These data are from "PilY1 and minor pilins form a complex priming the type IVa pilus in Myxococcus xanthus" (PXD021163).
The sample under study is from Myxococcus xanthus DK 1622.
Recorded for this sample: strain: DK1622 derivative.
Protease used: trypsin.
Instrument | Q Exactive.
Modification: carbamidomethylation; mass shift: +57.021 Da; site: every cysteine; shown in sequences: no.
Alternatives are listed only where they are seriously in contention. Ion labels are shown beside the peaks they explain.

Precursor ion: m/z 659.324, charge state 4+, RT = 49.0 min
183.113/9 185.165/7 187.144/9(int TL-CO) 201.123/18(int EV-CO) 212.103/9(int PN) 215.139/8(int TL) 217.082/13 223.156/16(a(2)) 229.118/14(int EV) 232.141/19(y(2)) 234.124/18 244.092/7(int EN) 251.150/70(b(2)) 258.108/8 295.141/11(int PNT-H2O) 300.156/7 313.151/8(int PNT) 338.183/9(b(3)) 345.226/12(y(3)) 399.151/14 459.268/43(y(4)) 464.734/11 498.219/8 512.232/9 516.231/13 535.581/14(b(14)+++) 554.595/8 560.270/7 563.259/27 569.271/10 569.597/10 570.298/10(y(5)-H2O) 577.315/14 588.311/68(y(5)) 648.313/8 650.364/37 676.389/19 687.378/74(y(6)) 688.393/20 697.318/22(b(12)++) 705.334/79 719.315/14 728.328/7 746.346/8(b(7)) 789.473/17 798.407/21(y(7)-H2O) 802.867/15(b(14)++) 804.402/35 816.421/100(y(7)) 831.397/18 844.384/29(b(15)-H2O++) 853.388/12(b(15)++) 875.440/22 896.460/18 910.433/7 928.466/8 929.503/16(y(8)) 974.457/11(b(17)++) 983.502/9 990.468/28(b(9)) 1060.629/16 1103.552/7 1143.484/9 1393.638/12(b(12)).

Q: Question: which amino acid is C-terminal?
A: Arginine, symbol R.

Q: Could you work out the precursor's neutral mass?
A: First m/z − 1.00728, then × 4: 2633.267 Da.

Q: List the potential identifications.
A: {"LHSSYGTLMHHEPNTLEVENLGR": "99%"}

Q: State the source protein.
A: Glycosyl transferase, group 2 family protein (MXAN_4619, Q1D3I6), residues 151 to 173.

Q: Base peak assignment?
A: m/z 816.421 is due to y(7), that is, the last 7 residues (EVENLGR), charge 1+.

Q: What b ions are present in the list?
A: b2, b3, b7, b9, b12, b14, b15 and b17.